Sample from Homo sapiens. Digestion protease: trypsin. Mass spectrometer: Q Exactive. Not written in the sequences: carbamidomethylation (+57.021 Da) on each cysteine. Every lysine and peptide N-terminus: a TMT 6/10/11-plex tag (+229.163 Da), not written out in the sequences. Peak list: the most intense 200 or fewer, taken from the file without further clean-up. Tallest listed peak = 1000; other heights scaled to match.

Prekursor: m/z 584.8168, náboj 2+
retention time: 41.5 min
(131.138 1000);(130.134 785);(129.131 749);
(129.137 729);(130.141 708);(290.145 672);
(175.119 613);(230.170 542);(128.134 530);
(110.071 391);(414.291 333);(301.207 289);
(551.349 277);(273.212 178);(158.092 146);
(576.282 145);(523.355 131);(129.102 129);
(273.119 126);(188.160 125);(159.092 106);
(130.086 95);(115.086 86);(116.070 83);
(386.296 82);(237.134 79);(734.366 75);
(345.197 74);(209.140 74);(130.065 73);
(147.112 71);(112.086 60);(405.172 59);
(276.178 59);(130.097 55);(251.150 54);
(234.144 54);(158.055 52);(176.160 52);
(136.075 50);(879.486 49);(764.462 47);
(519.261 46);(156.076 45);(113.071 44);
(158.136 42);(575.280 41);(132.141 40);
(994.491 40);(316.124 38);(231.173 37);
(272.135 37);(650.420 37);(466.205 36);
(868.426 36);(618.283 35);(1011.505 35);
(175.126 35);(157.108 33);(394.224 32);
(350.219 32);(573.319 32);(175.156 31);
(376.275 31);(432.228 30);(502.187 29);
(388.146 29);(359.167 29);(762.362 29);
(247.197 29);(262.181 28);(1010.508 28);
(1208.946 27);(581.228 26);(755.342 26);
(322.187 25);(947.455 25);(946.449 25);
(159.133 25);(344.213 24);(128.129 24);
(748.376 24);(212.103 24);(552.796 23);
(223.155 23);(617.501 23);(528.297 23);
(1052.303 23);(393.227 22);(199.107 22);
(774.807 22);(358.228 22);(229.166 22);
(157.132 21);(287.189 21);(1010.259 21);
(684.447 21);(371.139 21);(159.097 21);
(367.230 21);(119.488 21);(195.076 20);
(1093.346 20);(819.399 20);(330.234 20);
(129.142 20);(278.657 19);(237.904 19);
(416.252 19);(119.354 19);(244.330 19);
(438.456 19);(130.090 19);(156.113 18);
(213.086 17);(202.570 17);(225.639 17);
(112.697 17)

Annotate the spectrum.
175.119: y(1)+ | 290.145: y(2)+ | 405.172: y(3)+ | 618.283: y(5)+ | 755.342: y(6)+ | 868.426: y(7)+ | 301.207: b(1)+ | 414.291: b(2)+ | 551.349: b(3)+ | 650.420: b(4)+ | 764.462: b(5)+ | 879.486: b(6)+ | 157.108: y(1)-H2O+ | 158.092: y(1)-NH3+ | 272.135: y(2)-H2O+ | 273.119: y(2)-NH3+ | 388.146: y(3)-NH3+ | 502.187: y(4)-NH3+ | 273.212: a(1)+ | 386.296: a(2)+ | 523.355: a(3)+ | 209.140: int. HV-CO | 223.155: int. LH-CO | 237.134: int. HV | 251.150: int. LH | 350.219: int. LHV | 466.205: int. HVNN[Deamidated] | 110.071: imm(H) | 112.086: imm(R-NH3) | 230.170: whole tag | 128.129: reporter ion | 128.134: reporter ion | 129.131: reporter ion | 129.137: reporter ion | 129.142: reporter ion | 130.134: reporter ion | 130.141: reporter ion | 131.138: reporter ion | 132.141: reporter ion isotope | 159.097: y(1)-NH3+ isotope | 231.173: whole tag isotope

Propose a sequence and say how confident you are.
{"ALHVNN[Deamidated]DR": "99%"}

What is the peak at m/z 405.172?
m/z 405.172 is due to y(3)+, that is, the last 3 residues (NDR), charge 1+.

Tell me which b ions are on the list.
b1, b2, b3, b4, b5 and b6.